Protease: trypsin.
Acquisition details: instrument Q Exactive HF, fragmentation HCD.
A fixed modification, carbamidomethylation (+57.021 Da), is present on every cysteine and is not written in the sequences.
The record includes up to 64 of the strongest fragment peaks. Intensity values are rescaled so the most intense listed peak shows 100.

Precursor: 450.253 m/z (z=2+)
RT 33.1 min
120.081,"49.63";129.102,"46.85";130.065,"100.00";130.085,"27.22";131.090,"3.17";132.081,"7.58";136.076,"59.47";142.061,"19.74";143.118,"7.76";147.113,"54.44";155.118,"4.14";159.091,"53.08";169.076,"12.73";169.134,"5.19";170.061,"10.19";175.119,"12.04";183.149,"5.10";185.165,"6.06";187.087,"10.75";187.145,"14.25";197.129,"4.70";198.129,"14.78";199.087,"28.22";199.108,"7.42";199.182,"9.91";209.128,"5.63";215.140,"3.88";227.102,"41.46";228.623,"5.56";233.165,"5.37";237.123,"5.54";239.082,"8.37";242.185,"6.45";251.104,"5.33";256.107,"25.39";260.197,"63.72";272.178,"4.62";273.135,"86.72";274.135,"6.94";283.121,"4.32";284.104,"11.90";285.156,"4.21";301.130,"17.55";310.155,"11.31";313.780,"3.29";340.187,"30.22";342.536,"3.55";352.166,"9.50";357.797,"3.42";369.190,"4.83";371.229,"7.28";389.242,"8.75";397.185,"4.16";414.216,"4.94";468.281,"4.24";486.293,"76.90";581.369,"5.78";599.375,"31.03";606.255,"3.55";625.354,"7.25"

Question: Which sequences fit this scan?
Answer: NWLPELK [0.99]

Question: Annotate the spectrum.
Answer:
  147.113 y1
  260.197 y2
  389.242 y3
  486.293 y4
  599.375 y5
  301.130 b2
  414.216 b3
  129.102 y1-H2O
  130.085 y1-NH3
  242.185 y2-H2O
  371.229 y3-H2O
  468.281 y4-H2O
  581.369 y5-H2O
  283.121 b2-H2O
  284.104 b2-NH3
  397.185 b3-NH3
  273.135 a2
  199.108 int PE-CO
  227.102 int PE
  340.187 int LPE
  159.091 immonium W
  131.090 y1-NH3 isotope

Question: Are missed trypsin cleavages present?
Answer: Missed cleavages: none.

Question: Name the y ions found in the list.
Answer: y1, y2, y3, y4 and y5.